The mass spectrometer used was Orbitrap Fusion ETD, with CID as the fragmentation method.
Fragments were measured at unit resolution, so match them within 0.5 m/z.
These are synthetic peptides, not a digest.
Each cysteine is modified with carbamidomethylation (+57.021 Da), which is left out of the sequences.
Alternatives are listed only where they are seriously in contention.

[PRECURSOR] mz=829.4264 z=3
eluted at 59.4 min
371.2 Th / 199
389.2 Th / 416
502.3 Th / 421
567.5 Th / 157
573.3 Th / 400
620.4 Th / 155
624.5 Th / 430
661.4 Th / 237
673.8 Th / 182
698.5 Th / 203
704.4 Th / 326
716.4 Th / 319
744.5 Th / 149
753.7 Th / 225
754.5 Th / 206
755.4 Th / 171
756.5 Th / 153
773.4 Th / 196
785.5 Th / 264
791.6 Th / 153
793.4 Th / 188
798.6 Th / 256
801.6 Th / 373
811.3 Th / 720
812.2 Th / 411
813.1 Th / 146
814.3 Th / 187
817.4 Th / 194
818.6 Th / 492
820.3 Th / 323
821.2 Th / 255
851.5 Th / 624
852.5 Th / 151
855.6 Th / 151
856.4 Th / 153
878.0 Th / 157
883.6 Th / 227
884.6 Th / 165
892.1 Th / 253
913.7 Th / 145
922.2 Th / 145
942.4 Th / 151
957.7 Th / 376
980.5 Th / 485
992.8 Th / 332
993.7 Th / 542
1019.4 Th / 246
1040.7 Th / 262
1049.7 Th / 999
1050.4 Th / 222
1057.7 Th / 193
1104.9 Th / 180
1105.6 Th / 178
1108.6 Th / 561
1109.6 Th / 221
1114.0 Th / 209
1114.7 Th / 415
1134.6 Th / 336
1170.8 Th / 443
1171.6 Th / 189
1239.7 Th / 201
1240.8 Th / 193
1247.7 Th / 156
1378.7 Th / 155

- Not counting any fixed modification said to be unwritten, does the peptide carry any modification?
  No modifications to list.

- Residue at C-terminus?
  It is lysine (K).

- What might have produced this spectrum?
  ILEEKTAAYDIMQEFMALELK [99%]

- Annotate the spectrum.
  371.2 (y3-H2O), 389.2 (y3), 502.3 (y4), 573.3 (y5), 620.4 (y10++), 624.5 (b11++), 704.4 (y6), 785.5 (b7), 818.6 (b14++), 851.5 (y7), 852.5 (y7 iso1), 856.4 (b8), 878.0 (y15-H2O++), 892.1 (b15++), 957.7 (b16++), 980.5 (y8), 992.8 (b17++ or y17-H2O++), 1019.4 (b9), 1040.7 (b18-H2O++), 1049.7 (b18++), 1108.6 (y9), 1109.6 (y9 iso1), 1114.0 (b19++), 1134.6 (b10), 1170.8 (b20++), 1239.7 (y10), 1240.8 (y10 iso1), 1247.7 (b11), 1378.7 (b12)

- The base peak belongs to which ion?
  Ion b18++ is the peak at m/z 1049.7: the first 18 residues (ILEEKTAAYDIMQEFMAL), charge 2+.

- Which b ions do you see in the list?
  b7, b8, b9, b10, b11, b12, b14, b15, b16, b18, b19 and b20.